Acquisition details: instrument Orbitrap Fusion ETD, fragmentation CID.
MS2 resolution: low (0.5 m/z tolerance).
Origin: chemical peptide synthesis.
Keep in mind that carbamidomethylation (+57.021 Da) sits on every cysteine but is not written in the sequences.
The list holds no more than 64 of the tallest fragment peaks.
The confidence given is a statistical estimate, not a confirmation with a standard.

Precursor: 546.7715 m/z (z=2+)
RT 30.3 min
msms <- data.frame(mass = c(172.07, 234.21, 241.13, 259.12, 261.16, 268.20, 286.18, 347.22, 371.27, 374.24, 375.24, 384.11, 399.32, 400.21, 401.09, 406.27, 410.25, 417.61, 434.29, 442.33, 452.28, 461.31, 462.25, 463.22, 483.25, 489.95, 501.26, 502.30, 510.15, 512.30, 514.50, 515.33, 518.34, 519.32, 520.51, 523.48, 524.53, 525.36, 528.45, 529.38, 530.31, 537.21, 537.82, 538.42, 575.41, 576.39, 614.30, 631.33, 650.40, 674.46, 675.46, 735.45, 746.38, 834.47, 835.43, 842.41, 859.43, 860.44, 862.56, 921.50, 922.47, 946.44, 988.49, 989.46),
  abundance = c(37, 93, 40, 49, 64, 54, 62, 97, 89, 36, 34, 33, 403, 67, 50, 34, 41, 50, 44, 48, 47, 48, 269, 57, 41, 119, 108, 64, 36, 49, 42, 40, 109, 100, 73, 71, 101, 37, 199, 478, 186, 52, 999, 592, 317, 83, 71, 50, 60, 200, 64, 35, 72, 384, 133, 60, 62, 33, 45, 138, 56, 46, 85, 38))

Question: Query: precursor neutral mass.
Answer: Multiplying (m/z − 1.00728) by 2 gives a neutral mass of 1091.528 Da.

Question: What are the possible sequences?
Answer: NGSCVLDLSK
Confidence: 0.99

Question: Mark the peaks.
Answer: 537.82 = precursor-H2O++, 834.47 = y7+, 575.41 = y5+, 462.25 = y4+, 674.46 = y6+, 921.50 = y8+, 835.43 = y7+ isotope, 489.95 = y9++, 518.34 = b5+, 501.26 = b5-NH3+, 347.22 = y3+, 234.21 = y2+, 576.39 = y5+ isotope, 746.38 = b7+, 614.30 = b6-NH3+, 675.46 = y6+ isotope, 859.43 = b8+, 842.41 = b8-NH3+, 463.22 = y4+ isotope, 922.47 = y8+ isotope, 631.33 = b6+, 259.12 = b3+, 461.31 = y8++, 946.44 = b9+, 241.13 = b3-H2O+, 172.07 = b2+, 860.44 = b8+ isotope

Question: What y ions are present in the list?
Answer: y2, y3, y4, y5, y6, y7, y8 and y9.

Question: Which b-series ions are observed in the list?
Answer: b2, b3, b5, b6, b7, b8 and b9.

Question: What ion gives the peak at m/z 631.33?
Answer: Identity of m/z 631.33: b6+ - the first 6 residues (NGSCVL), charge 1+.